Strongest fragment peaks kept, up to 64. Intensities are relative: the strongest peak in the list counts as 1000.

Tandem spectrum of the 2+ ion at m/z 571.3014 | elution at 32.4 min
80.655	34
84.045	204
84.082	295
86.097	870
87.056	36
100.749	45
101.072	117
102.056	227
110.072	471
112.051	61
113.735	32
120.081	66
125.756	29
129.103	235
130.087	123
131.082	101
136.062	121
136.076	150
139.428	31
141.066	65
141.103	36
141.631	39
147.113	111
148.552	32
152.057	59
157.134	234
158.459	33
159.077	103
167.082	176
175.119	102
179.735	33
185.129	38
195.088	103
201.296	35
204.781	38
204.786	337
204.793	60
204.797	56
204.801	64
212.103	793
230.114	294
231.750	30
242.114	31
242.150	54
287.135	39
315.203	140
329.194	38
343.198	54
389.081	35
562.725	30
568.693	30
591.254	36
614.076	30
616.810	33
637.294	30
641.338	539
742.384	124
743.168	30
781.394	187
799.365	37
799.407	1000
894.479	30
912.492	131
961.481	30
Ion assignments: 175.12 = y1+, 329.19 = y3+, 641.34 = y6+, 742.38 = y7+, 799.41 = y8+, 912.49 = y9+, 159.08 = b2+, 230.11 = b3+, 343.20 = b4+, 781.39 = y8-H2O+, 894.48 = y9-H2O+, 141.07 = b2-H2O+, 212.10 = b3-H2O+, 131.08 = a2+, 315.20 = a4+, 157.13 = int. AI-CO, 185.13 = int. AI, 242.15 = int. AIG, 86.10 = imm(L/I), 87.06 = imm(N)
Match: ASAIGTPNTGPR
Est. probability: 99%
Modified residues: none | Intensity explained: 56% | Bonds covered: 7 of 11 | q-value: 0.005

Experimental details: Proteolytic enzyme: trypsin. Instrument used: Q Exactive.